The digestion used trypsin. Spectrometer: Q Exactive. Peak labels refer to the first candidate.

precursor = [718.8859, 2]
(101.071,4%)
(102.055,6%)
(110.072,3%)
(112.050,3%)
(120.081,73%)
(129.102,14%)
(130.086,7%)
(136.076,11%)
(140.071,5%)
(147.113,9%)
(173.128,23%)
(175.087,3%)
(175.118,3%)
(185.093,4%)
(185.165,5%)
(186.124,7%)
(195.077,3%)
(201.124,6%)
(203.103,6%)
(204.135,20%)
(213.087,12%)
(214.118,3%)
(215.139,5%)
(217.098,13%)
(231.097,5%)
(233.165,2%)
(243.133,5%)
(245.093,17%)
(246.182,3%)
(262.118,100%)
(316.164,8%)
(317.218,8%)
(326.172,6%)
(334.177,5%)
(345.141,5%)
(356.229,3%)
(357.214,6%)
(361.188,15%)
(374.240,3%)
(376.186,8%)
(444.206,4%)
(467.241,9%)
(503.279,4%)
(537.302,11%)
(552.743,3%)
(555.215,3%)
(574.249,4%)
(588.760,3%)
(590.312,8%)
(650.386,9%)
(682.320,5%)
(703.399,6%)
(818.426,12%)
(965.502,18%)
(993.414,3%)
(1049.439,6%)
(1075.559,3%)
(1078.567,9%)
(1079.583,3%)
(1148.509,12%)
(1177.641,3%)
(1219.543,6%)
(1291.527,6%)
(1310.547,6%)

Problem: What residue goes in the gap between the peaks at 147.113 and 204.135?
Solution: The gap is 57.022, which matches glycine (G), residue mass 57.021.

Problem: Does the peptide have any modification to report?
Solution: No, none.

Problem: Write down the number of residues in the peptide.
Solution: It contains 13 residues.

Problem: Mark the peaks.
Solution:
y1 +K 147.113
y2 +G 204.135
y3 +I 317.218
y5 +GY 537.302
y6 +L 650.386
b2 +ET 231.097
y1-H2O 129.102
y1-NH3 130.086
y2-H2O 186.124
b2-H2O 213.087
b3-H2O 326.172
a1 102.055
a2 203.103
imm. Y 136.076

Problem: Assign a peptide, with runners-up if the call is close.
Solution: ETLENSILGYIGK
Certainty: 98%
Further peaks fit a co-eluting peptide: FNVIFDLSEQVK (2+, m/z 719.88): y2 246.182, b2 262.118, b3 361.188, y3 374.240, y4 503.279, y5 590.312, y6 703.399, y7 818.426, y10 1177.641